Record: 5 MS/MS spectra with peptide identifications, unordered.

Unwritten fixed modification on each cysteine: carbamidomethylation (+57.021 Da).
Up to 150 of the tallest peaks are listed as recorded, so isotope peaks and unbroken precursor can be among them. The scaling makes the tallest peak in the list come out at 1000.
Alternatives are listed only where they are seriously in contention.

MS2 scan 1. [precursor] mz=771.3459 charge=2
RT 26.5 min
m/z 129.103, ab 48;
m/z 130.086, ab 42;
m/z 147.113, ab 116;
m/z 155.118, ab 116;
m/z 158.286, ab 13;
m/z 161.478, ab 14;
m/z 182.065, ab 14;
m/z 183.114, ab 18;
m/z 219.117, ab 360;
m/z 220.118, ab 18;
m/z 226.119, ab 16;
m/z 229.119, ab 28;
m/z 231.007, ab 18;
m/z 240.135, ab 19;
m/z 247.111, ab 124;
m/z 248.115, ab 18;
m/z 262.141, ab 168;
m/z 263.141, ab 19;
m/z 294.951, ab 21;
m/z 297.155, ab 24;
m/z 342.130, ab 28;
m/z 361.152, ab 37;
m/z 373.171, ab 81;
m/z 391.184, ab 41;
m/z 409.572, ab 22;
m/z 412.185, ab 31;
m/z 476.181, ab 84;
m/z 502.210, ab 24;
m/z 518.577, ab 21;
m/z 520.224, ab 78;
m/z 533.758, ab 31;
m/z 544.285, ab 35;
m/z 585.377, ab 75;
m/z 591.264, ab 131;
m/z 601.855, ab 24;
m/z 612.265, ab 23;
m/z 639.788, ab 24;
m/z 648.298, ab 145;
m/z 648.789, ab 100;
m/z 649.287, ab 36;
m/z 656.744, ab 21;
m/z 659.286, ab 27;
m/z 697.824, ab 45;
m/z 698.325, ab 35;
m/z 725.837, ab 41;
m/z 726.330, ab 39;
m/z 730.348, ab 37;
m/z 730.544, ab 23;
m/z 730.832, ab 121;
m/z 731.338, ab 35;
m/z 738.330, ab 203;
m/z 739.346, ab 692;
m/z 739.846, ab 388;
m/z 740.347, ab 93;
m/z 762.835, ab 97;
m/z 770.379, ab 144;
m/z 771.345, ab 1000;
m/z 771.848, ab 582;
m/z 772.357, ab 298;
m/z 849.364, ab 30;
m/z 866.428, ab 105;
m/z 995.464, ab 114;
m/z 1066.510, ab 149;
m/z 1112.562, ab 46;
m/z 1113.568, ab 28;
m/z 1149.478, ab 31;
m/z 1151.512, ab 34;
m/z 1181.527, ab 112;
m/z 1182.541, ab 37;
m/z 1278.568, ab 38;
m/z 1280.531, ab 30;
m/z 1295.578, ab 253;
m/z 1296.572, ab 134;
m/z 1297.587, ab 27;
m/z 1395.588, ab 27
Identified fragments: 771.345 = p²⁺; 739.346 = p-CH4SO²⁺; 771.848 = p²⁺ isotope; 739.846 = p-CH4SO²⁺ isotope; 219.117 = a2; 772.357 = p²⁺ 2nd isotope; 1295.578 = y11; 738.330 = y6; 262.141 = y2; 1066.510 = y9; 648.298 = y11²⁺; 1296.572 = y11 isotope; 591.264 = y5; 247.111 = b2; 147.113 = y1; 995.464 = y8; 1181.527 = y10; 866.428 = y7; 762.835 = p-NH3²⁺; 740.347 = p-CH4SO²⁺ 2nd isotope; 476.181 = b4; 373.171 = y3-H2O; 520.224 = y4; 129.103 = y1-H2O; 697.824 = y12²⁺; 130.086 = y1-NH3; 391.184 = y3; 1278.568 = y11-NH3; 361.152 = b3; 1182.541 = y10 isotope; 698.325 = y12²⁺ isotope; 1151.512 = b10; 533.758 = y9²⁺; 412.185 = b4-CH4SO; 1280.531 = b11; 1395.588 = b12; 639.788 = y11-NH3²⁺; 297.155 = b3-CH4SO; 502.210 = y4-H2O; 612.265 = b6-CH4SO; 183.114 = b2-CH4SO; 220.118 = a2 isotope; 248.115 = b2 isotope
Top candidate: M[+15.9949]VNDAEKFAEEDK, 99%
Mods: oxidation on M1
Chemical formula: C64H100N16O26S
Calculated mass: 1540.6715 Da
Cleavages seen: 12 of 12
Source protein: Endoplasmic reticulum chaperone BiP (HSPA5, P11021)

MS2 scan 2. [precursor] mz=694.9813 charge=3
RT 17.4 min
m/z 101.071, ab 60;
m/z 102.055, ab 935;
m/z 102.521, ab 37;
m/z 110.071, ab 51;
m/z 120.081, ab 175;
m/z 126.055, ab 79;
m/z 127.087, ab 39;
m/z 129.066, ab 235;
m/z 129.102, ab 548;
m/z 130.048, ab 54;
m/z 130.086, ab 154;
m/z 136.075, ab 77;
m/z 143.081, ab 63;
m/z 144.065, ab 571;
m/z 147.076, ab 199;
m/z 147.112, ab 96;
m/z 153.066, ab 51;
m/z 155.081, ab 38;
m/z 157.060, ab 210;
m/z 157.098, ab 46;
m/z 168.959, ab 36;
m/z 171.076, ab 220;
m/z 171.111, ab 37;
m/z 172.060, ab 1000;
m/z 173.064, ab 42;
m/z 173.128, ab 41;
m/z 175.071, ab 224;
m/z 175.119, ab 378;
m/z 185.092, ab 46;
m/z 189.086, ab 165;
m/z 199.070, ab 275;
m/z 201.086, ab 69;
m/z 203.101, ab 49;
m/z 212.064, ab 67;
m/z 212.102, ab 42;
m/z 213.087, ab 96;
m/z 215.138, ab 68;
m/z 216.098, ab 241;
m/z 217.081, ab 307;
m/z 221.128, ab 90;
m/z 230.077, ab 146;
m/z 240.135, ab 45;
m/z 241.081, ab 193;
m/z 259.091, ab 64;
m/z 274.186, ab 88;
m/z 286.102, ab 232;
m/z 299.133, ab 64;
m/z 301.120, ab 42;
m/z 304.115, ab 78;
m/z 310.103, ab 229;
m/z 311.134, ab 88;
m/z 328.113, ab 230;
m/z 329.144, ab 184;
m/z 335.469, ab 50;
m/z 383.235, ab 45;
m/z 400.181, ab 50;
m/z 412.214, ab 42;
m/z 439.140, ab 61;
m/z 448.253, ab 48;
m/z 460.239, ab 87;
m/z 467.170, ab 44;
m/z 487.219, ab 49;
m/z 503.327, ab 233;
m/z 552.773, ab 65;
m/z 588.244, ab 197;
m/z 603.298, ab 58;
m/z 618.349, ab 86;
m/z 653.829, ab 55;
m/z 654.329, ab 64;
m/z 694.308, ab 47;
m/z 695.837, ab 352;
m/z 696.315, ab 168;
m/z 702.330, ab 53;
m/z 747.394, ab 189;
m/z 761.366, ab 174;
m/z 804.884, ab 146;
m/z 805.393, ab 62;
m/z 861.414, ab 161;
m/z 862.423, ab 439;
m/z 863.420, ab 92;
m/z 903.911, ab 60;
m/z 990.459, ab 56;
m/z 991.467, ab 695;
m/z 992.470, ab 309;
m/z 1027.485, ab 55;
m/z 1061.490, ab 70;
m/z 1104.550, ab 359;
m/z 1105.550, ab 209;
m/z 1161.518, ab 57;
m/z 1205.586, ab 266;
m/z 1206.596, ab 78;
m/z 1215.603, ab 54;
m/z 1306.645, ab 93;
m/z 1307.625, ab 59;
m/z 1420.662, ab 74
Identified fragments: 172.060 = b1; 102.055 = immonium E; 991.467 = y8; 144.065 = a1; 862.423 = y7; 175.119 = y1; 1104.550 = y9; 992.470 = y8 isotope; 217.081 = int. SE; 199.070 = int. SE-H2O; 1205.586 = y10; 216.098 = int. TN; 503.327 = y4; 286.102 = int. SSE-H2O; 328.113 = b3-H2O; 175.071 = int. SS; 171.076 = int. ST-H2O; 157.060 = int. SS-H2O; 1105.550 = y9 isotope; 147.076 = int. SS-CO; 241.081 = b2-H2O; 747.394 = y6; 761.366 = y13²⁺; 189.086 = int. ST; 804.884 = y14²⁺; 1306.645 = y11; 863.420 = y7 isotope; 274.186 = y2; 618.349 = y5; 304.115 = int. SSE; 1206.596 = y10 isotope; 1420.662 = y12; 215.138 = int. TI; 552.773 = y9²⁺; 654.329 = y11²⁺ isotope; 259.091 = b2; 805.393 = y14²⁺ isotope; 903.911 = y16-H2O²⁺; 603.298 = y10²⁺; 653.829 = y11²⁺; 702.330 = y12-NH3²⁺; 203.101 = int. TT; 185.092 = int. TT-H2O; 173.064 = b1 isotope
Top candidate: [+42.0106]-ESSESTNTTIEDEDTKVR, 99%
Mods: acetylation on the N-terminus
Chemical formula: C82H135N23O40
Calculated mass: 2081.9237 Da
Cleavages seen: 15 of 17
Source protein: Calcium/calmodulin-dependent protein kinase type II subunit alpha (CAMK2A, Q9UQM7)

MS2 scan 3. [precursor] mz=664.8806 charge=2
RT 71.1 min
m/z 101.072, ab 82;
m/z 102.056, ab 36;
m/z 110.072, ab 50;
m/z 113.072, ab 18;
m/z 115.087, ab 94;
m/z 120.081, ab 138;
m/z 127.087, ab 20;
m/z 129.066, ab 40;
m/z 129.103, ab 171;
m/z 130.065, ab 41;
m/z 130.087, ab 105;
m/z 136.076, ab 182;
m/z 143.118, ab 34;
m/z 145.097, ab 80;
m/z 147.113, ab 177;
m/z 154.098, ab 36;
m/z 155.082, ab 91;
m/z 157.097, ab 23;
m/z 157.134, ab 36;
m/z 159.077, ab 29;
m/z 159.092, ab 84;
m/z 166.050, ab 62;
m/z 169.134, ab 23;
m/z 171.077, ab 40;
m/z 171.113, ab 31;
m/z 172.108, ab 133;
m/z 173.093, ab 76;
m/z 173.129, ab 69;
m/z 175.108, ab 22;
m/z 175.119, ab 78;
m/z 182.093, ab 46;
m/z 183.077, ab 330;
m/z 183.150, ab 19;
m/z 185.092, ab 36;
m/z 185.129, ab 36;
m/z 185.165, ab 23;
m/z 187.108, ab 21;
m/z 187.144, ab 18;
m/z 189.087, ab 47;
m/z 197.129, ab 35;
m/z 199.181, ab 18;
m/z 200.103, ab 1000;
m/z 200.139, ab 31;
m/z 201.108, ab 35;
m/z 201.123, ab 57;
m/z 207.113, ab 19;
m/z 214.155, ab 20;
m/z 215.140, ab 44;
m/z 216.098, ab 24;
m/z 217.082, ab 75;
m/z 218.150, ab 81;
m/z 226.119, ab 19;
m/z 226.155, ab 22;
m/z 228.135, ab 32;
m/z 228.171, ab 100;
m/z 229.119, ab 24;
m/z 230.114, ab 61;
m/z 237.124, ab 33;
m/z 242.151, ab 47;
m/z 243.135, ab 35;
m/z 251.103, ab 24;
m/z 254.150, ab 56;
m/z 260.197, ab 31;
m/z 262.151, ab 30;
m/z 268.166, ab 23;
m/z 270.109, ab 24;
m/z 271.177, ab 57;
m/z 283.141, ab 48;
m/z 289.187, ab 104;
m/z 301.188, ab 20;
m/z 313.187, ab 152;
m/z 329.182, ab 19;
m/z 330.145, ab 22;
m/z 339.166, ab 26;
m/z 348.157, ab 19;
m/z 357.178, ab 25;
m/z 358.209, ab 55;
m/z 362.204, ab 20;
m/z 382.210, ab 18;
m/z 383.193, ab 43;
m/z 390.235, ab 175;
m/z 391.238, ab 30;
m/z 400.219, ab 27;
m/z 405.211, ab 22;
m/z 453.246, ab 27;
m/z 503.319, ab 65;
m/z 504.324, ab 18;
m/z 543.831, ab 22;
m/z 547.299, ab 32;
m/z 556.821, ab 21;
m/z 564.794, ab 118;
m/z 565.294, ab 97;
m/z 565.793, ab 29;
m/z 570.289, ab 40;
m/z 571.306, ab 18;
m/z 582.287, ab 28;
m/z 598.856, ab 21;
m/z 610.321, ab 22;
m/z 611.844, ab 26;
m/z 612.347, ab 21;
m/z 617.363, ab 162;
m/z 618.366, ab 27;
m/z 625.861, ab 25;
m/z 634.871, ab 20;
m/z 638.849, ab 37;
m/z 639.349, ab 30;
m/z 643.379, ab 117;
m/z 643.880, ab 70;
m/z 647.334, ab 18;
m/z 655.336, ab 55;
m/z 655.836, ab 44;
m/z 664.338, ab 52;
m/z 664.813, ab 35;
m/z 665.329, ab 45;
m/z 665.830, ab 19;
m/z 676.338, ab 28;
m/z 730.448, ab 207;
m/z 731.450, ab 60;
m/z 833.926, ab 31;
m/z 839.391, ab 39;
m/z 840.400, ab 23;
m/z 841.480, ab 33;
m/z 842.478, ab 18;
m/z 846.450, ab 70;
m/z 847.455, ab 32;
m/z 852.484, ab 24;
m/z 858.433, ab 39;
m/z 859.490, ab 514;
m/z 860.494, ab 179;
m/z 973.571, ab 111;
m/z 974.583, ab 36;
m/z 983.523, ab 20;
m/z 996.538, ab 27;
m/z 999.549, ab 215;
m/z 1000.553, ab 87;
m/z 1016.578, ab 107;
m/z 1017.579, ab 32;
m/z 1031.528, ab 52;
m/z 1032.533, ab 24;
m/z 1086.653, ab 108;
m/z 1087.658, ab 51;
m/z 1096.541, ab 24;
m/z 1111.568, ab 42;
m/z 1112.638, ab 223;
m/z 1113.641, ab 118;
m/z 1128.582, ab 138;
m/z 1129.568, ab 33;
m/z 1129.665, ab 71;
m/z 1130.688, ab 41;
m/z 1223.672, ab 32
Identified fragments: 200.103 = b2; 859.490 = y8; 183.077 = b2-NH3; 1112.638 = y10-NH3; 999.549 = y9-NH3; 730.448 = y7; 860.494 = y8 isotope; 147.113 = y1; 390.235 = y4; 129.103 = y1-H2O; 617.363 = y6; 313.187 = b3; 172.108 = a2; 1113.641 = y10-NH3 isotope; 1016.578 = y9; 130.087 = y1-NH3; 289.187 = y3; 155.082 = int. TA-H2O; 1000.553 = y9-NH3 isotope; 101.072 = immonium Q; 218.150 = y2; 145.097 = int. TA-CO; 173.093 = int. TA; 1129.665 = y10; 503.319 = y5; 731.450 = y7 isotope; 201.123 = y2-NH3; 271.177 = y3-H2O; 242.151 = int. QL; 182.093 = b2-H2O; 215.140 = int. IT; 102.056 = immonium E; 201.108 = b2 isotope; 243.135 = int. EL; 197.129 = int. IT-H2O; 841.480 = y8-H2O; 228.135 = int. LN; 1017.579 = y9 isotope; 547.299 = b10-H2O²⁺; 200.139 = y2-H2O; 391.238 = y4 isotope; 582.287 = b5-NH3; 618.366 = y6 isotope; 400.219 = int. LR[+0.9840]E; 453.246 = b4-NH3; 339.166 = int. ELN-H2O; 357.178 = int. ELN; 405.211 = b7-NH3²⁺; 556.821 = y10-NH3²⁺; 214.155 = int. QL-CO; 329.182 = int. NIT; 504.324 = y5 isotope; 842.478 = y8-H2O isotope; 382.210 = int. LR[+0.9840]E-H2O; 187.144 = int. IT-CO
Top candidate: AQLR[+0.9840]ELNITAAK, 99%
Mods: citrullination on R4
Chemical formula: C57H101N17O19
Calculated mass: 1327.7460 Da
Cleavages seen: 10 of 11
Source protein: Small ribosomal subunit protein eS7 (RPS7, P62081)

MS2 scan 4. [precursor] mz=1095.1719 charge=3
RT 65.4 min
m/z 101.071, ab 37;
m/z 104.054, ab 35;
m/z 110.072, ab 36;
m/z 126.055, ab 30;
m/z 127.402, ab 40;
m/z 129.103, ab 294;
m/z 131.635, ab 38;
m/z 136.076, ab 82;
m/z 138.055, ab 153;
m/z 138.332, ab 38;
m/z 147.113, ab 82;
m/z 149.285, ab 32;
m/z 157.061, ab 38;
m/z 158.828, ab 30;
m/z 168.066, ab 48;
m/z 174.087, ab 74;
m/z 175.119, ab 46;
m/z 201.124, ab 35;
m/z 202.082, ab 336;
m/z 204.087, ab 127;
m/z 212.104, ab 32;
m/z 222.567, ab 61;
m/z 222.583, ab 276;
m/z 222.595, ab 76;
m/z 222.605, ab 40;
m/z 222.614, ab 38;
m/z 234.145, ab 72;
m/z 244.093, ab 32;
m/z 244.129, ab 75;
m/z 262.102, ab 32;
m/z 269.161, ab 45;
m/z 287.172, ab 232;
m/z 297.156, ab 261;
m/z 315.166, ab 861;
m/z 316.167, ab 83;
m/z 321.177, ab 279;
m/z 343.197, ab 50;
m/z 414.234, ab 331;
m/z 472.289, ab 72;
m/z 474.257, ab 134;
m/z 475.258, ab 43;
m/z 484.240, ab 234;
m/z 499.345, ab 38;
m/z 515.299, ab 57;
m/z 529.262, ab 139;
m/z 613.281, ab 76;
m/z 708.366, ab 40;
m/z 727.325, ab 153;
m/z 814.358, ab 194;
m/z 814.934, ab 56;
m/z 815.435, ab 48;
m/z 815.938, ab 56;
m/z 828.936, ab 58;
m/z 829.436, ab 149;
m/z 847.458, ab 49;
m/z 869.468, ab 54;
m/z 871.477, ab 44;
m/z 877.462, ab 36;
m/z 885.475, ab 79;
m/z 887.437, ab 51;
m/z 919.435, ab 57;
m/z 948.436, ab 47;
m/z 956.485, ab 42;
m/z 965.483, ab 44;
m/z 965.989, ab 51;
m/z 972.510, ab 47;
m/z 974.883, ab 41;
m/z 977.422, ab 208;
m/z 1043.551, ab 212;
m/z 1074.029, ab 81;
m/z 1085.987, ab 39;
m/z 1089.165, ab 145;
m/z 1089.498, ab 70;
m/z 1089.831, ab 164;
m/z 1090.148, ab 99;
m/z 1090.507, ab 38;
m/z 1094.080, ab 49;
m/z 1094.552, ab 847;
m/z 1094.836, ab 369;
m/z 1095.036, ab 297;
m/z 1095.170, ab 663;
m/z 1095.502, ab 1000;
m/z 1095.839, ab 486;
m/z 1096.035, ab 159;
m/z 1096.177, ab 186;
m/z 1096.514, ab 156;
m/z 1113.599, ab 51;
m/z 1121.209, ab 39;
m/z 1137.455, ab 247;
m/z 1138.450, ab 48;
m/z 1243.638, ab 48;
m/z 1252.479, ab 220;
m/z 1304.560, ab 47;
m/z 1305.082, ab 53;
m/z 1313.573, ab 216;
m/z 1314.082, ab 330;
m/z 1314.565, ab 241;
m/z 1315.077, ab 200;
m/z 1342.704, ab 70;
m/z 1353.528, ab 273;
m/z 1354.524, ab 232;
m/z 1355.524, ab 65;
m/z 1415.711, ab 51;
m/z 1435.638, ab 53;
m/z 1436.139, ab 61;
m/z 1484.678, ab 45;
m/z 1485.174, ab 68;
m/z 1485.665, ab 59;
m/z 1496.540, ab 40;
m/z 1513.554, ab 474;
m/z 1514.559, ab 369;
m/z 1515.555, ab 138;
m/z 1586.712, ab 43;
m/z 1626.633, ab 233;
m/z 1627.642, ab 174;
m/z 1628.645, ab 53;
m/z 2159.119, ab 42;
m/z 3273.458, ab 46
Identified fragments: 1095.502 = p³⁺ 2nd isotope; 315.166 = b3; 1095.170 = p³⁺ isotope; 1095.839 = p³⁺ 3rd isotope; 1513.554 = y12; 1094.836 = p³⁺; 1514.559 = y12 isotope; 202.082 = b2; 414.234 = b4; 1314.082 = y22²⁺ isotope; 129.103 = y1-H2O; 321.177 = y3; 1353.528 = y11; 297.156 = b3-H2O; 1137.455 = y9; 484.240 = y4; 1626.633 = y13; 1354.524 = y11 isotope; 287.172 = a3; 1252.479 = y10; 1313.573 = y22²⁺; 1043.551 = b10; 977.422 = y8; 814.358 = y7; 1627.642 = y13 isotope; 1089.831 = p-NH3³⁺ 2nd isotope; 727.325 = y6; 829.436 = b15²⁺ isotope; 1089.165 = p-NH3³⁺; 529.262 = b5; 1515.555 = y12 2nd isotope; 316.167 = int. PFA; 147.113 = y1; 136.076 = immonium Y; 885.475 = b16²⁺; 613.281 = y5; 244.129 = int. DK; 174.087 = a2; 234.145 = y2; 1089.498 = p-NH3³⁺ isotope; 1485.174 = y25²⁺ isotope; 1355.524 = y11 2nd isotope; 1485.665 = y25²⁺ 2nd isotope; 828.936 = b15²⁺; 515.299 = int. PFAAK; 1628.645 = y13 2nd isotope; 1415.711 = b13; 965.989 = b17²⁺ isotope; 343.197 = int. VDK; 1138.450 = y9 isotope; 1304.560 = y22-H2O²⁺; 972.510 = b9; 1484.678 = y25²⁺; 965.483 = b17²⁺; 956.485 = b17-H2O²⁺; 708.366 = b13²⁺; 1496.540 = y12-NH3; 101.071 = immonium Q; 201.124 = int. SL; 244.093 = int. DQ
Top candidate: NSLVDKPFAAKEDQLLCTDCYSNEYSSK isolated at M+1, 90%
Mods: only the fixed ones
Chemical formula: C140H216N36O51S2
Calculated mass: 3281.4857 Da
Cleavages seen: 21 of 27
Source protein: Four and a half LIM domains protein 2 (FHL2, Q14192)

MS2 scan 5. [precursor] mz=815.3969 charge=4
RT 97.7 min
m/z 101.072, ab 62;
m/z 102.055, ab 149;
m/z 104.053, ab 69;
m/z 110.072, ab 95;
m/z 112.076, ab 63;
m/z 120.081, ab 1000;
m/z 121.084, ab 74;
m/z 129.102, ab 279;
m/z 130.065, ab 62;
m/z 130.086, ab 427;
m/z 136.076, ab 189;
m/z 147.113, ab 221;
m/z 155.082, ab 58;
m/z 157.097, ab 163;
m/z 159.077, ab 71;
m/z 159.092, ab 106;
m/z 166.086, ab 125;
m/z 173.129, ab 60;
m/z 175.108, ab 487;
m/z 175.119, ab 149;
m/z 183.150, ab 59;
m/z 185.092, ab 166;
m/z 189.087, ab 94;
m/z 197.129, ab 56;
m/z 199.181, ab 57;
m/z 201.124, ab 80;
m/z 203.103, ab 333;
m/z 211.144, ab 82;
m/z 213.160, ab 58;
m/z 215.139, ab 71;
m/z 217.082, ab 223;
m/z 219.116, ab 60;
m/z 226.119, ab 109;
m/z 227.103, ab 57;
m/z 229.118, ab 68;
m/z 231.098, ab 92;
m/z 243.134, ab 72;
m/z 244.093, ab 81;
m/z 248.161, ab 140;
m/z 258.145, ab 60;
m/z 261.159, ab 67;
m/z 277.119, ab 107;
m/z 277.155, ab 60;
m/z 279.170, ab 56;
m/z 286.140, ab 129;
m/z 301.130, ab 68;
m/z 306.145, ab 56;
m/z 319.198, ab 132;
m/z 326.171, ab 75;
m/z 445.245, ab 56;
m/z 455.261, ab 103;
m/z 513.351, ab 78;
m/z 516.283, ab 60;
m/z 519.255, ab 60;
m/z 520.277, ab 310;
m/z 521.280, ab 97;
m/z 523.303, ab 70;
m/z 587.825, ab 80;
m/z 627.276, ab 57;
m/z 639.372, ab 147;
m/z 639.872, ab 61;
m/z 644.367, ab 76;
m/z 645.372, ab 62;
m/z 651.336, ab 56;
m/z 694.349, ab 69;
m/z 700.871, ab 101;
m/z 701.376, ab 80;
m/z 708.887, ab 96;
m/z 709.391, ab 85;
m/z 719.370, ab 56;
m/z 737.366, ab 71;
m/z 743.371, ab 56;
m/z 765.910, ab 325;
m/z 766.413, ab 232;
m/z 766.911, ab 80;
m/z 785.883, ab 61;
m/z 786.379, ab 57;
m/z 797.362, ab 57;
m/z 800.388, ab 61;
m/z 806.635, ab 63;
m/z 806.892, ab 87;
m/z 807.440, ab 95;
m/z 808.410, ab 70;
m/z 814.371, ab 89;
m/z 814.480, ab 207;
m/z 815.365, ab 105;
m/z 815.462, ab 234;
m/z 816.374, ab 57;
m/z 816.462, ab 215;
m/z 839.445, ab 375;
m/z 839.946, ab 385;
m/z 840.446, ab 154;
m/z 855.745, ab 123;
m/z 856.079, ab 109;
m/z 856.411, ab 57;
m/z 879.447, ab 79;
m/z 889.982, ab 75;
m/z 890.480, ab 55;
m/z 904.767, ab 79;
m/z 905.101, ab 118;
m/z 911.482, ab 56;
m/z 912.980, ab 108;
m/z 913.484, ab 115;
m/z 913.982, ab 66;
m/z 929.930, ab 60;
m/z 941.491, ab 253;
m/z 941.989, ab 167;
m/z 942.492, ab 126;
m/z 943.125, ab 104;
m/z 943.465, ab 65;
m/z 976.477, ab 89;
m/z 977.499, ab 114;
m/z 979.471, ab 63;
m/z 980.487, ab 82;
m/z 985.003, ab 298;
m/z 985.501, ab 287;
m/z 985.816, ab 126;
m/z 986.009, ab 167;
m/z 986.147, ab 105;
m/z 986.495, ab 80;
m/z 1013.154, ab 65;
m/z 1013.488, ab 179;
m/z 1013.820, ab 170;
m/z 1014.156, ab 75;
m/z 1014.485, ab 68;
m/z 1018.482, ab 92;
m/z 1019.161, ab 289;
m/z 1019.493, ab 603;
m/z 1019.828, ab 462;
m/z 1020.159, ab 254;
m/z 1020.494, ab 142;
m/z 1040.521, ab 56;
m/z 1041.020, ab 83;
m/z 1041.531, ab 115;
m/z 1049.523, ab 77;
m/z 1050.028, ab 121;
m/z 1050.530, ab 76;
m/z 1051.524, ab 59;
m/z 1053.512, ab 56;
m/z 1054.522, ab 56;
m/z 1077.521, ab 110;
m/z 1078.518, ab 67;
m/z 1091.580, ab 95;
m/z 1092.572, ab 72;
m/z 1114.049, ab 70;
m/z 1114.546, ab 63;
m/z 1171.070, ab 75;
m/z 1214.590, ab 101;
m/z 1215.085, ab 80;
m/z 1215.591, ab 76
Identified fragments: 120.081 = immonium F; 1019.493 = y27³⁺ isotope; 175.108 = a2; 1019.828 = y27³⁺ 2nd isotope; 130.086 = y1-NH3; 839.946 = y15²⁺ isotope; 839.445 = y15²⁺; 203.103 = b2; 765.910 = y14²⁺; 985.003 = y18²⁺; 1019.161 = y27³⁺; 985.501 = y18²⁺ isotope; 129.102 = y1-H2O; 1020.159 = y27³⁺ 3rd isotope; 941.491 = y17²⁺; 766.413 = y14²⁺ isotope; 217.082 = int. ES; 147.113 = y1; 941.989 = y17²⁺ isotope; 986.009 = y18²⁺ 2nd isotope; 185.092 = b2-H2O; 840.446 = y15²⁺ 2nd isotope; 102.055 = immonium E; 248.161 = y2; 319.198 = y3; 286.140 = b3-H2O; 942.492 = y17²⁺ 2nd isotope; 855.745 = y23³⁺; 1050.028 = y19²⁺ isotope; 905.101 = y24³⁺ isotope; 913.484 = y16²⁺ isotope; 856.079 = y23³⁺ isotope; 912.980 = y16²⁺; 1214.590 = y22²⁺; 708.887 = y13²⁺; 110.072 = immonium H; 189.087 = int. ES-CO; 231.098 = int. TE; 709.391 = y13²⁺ isotope; 1041.020 = y19-NH3²⁺; 244.093 = int. NE; 201.124 = y4-NH3²⁺; 587.825 = y11²⁺; 766.911 = y14²⁺ 2nd isotope; 1215.085 = y22²⁺ isotope; 904.767 = y24³⁺; 1049.523 = y19²⁺; 644.367 = y12²⁺; 1215.591 = y22²⁺ 2nd isotope; 1050.530 = y19²⁺ 2nd isotope; 1171.070 = y21²⁺; 121.084 = immonium F isotope; 243.134 = int. EL; 215.139 = int. EL-CO; 523.303 = y10²⁺; 1114.049 = y20²⁺; 261.159 = int. LF; 913.982 = y16²⁺ 2nd isotope; 1114.546 = y20²⁺ isotope; 258.145 = int. SVA; 856.411 = y23³⁺ 2nd isotope; 1040.521 = y19-H2O²⁺
Top candidate: TTTELFHSNEESGFFNELEALRAESVATK isolated at M+1, 90%
Mods: none
Chemical formula: C142H217N37O51
Calculated mass: 3256.5524 Da
Cleavages seen: 19 of 28
Source protein: A-kinase anchor protein 9 (AKAP9, Q99996)

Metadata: The sample analysed here came from Homo sapiens. Proteolysis: trypsin. The spectra were recorded with HCD fragmentation.